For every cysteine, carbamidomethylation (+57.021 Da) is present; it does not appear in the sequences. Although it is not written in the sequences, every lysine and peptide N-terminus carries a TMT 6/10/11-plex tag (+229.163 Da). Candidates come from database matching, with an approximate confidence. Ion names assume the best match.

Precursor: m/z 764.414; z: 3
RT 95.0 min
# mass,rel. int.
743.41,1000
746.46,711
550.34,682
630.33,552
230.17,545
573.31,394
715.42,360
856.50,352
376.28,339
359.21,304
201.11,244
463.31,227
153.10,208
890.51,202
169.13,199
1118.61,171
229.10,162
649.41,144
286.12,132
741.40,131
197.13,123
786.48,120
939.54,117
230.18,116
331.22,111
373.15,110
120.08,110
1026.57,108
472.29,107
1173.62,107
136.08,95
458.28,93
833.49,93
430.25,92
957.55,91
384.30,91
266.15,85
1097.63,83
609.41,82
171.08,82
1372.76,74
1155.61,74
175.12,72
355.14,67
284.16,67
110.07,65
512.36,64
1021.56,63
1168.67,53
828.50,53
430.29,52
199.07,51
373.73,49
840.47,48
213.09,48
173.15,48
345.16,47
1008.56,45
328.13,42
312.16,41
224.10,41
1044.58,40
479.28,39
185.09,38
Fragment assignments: {"743.41": "b5", "746.46": "y5", "550.34": "y3", "630.33": "b4", "230.17": "tag ion", "573.31": "b3", "715.42": "a5", "856.50": "b6", "376.28": "y1", "359.21": "b1", "201.11": "internal PM-28", "463.31": "y2", "890.51": "y7", "169.13": "internal PV-28", "1118.61": "y9", "229.10": "internal PM", "649.41": "y4", "286.12": "internal PMG", "197.13": "internal PV", "939.54": "b7-18", "331.22": "a1", "373.15": "internal PMGS", "1026.57": "b8-18", "1173.62": "b9", "458.28": "b2", "833.49": "y6", "957.55": "b7", "266.15": "internal SPV-18", "1155.61": "b9-18", "284.16": "internal SPV", "1021.56": "y8", "828.50": "a6", "430.29": "a2", "373.73": "y5^2", "1044.58": "b8", "185.09": "internal SP"}
What it could be:
#1 EVDGLLTSEPMGSPVSSK (0.99)
PTMs: only the fixed ones; Chemical formula: C93[13C]8H169N21[15N]2O34S; Backbone bonds with an ion: 17 of 17; Source protein: Ataxin-2-like protein (ATXN2L, Q8WWM7); Observed mass: 2290.220 Da; Order not shown by the fragments: none
Further peaks fit a co-eluting peptide: EAPVDVLTQIGR/2 at m/z 763.94, with y1 175.12, b2 430.25, b5 741.40, y7 786.48, b6 840.47, y10 1097.63, y11 1168.67

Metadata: The biological material was derived from Homo sapiens. Sample details: run type: fraction series; material: cells; fraction: 3. Digestion of the proteins employed trypsin. Instrument = Q Exactive HF; fragmentation = HCD.